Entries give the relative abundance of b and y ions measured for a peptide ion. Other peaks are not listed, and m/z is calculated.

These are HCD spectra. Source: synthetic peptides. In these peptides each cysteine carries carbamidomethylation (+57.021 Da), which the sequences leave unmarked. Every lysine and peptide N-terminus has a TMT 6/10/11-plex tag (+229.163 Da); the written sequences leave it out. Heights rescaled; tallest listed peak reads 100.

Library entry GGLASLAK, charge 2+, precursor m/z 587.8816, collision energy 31
[287.1917,20%] b(1)
[344.2131,20%] b(2)
[376.2757,100%] y(1)
[447.3128,60%] y(2)
[457.2972,80%] b(3)
[528.3343,70%] b(4)
[560.3969,60%] y(3)
[615.3663,60%] b(5)
[647.4290,80%] y(4)
[718.4661,90%] y(5)
[728.4504,60%] b(6)
[799.4875,60%] b(7)
[831.5501,10%] y(6)
[888.5716,10%] y(7)

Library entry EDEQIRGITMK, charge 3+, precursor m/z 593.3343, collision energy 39
[304.6856,2%] y(3)++
[359.2128,25%] b(1)
[376.2757,73%] y(1)
[467.7889,8%] y(6)++
[474.2397,100%] b(2)
[500.7667,42%] b(6)++
[507.3162,47%] y(2)
[524.3309,10%] y(7)++
[529.2774,12%] b(7)++
[585.8195,5%] b(8)++
[588.3602,47%] y(8)++
[603.2823,54%] b(3)
[608.3639,90%] y(3)
[636.3433,10%] b(9)++
[652.8815,93%] y(9)++
[701.8635,11%] b(10)++
[710.3950,28%] y(10)++
[721.4479,10%] y(4)
[731.3409,67%] b(4)
[778.4694,55%] y(5)
[844.4250,17%] b(5)
[1000.5261,2%] b(6)

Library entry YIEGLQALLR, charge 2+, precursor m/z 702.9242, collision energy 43
[175.1190,100%] y(1)
[288.2030,6%] y(2)
[393.2336,74%] b(1)
[472.3242,10%] y(4)
[506.3176,22%] b(2)
[600.3828,7%] y(5)
[635.3602,28%] b(3)
[692.3817,76%] b(4)
[713.4669,7%] y(6)
[770.4883,45%] y(7)
[805.4657,52%] b(5)
[899.5309,27%] y(8)
[933.5243,41%] b(6)
[1004.5614,34%] b(7)
[1012.6149,28%] y(9)
[1117.6455,7%] b(8)

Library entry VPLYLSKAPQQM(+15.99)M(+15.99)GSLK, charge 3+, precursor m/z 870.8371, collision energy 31
[329.2386,100%] b(1)
[376.2757,12%] y(1)
[426.2914,2%] b(2)
[489.3598,4%] y(2)
[528.2750,1%] y(7)++
[539.3754,4%] b(3)
[576.3918,2%] y(3)
[630.4100,12%] b(7)++
[633.4133,8%] y(4)
[640.8306,9%] y(9)++
[665.9286,32%] b(8)++
[676.3492,1%] y(10)++
[702.4388,7%] b(4)
[778.4843,7%] b(10)++
[780.4487,2%] y(5)
[815.5228,6%] b(5)
[842.5135,9%] b(11)++
[902.5549,2%] b(6)
[916.0312,3%] b(12)++
[955.0362,3%] y(13)++
[1036.5679,3%] y(14)++
[1141.6362,44%] y(16)++
[1259.8127,3%] b(7)
[1280.6541,9%] y(9)
[1330.8499,8%] b(8)
[1351.6912,3%] y(10)

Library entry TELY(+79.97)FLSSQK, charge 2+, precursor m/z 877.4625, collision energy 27
[331.2179,45%] b(1)
[376.2757,100%] y(1)
[460.2605,76%] b(2)
[504.3343,26%] y(2)
[573.3445,37%] b(3)
[591.3663,39%] y(3)
[678.3984,64%] y(4)
[791.4824,21%] y(5)
[816.3742,33%] b(4)
[938.5508,36%] y(6)
[963.4426,20%] b(5)
[1076.5267,34%] b(6)
[1163.5587,10%] b(7)
[1181.5806,23%] y(7)
[1294.6646,38%] y(8)
[1378.6493,12%] b(9)
[1423.7072,13%] y(9)

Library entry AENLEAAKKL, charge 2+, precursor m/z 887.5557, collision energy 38
[301.2073,83%] b(1)
[430.2499,99%] b(2)
[489.3598,66%] y(2)
[494.8496,31%] y(5)++
[544.2928,100%] b(3)
[559.3709,14%] y(6)++
[615.9129,14%] y(7)++
[643.3795,29%] b(8)++
[657.3769,58%] b(4)
[672.9344,21%] y(8)++
[737.4557,22%] y(9)++
[786.4195,98%] b(5)
[822.0084,86%] b(9)++
[846.6177,56%] y(3)
[857.4566,55%] b(6)
[917.6548,58%] y(4)
[928.4937,44%] b(7)
[988.6919,76%] y(5)
[1117.7345,54%] y(6)
[1230.8186,26%] y(7)
[1285.7516,30%] b(8)
[1344.8615,34%] y(8)
[1473.9041,22%] y(9)

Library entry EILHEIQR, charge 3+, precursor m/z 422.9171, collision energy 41
[175.1190,26%] y(1)
[303.1775,9%] y(2)
[341.6852,6%] y(5)++
[359.2128,100%] b(1)
[361.7236,4%] b(4)++
[416.2616,21%] y(3)
[426.2448,3%] b(5)++
[472.2969,63%] b(2)
[545.3042,27%] y(4)
[585.3809,29%] b(3)
[682.3631,7%] y(5)
[795.4471,1%] y(6)

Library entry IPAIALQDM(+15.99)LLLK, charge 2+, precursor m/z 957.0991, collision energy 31
[343.2543,100%] b(1)
[376.2757,21%] y(1)
[489.3598,14%] y(2)
[511.3441,7%] b(3)
[602.4438,9%] y(3)
[624.4282,10%] b(4)
[695.4653,8%] b(5)
[715.5280,6%] y(4)
[785.9756,19%] y(12)++
[808.5494,7%] b(6)
[862.5634,8%] y(5)
[936.6080,3%] b(7)
[977.5903,6%] y(6)
[1051.6349,8%] b(8)
[1218.7329,5%] y(8)
[1289.7700,6%] y(9)

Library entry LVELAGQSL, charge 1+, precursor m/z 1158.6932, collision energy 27
[343.2543,22%] b(1)
[404.2140,1%] y(4)
[442.3227,37%] b(2)
[475.2511,1%] y(5)
[571.3653,62%] b(3)
[588.3351,3%] y(6)
[684.4493,76%] b(4)
[717.3777,3%] y(7)
[755.4865,100%] b(5)
[812.5079,36%] b(6)
[816.4462,4%] y(8)
[940.5665,81%] b(7)
[1027.5985,42%] b(8)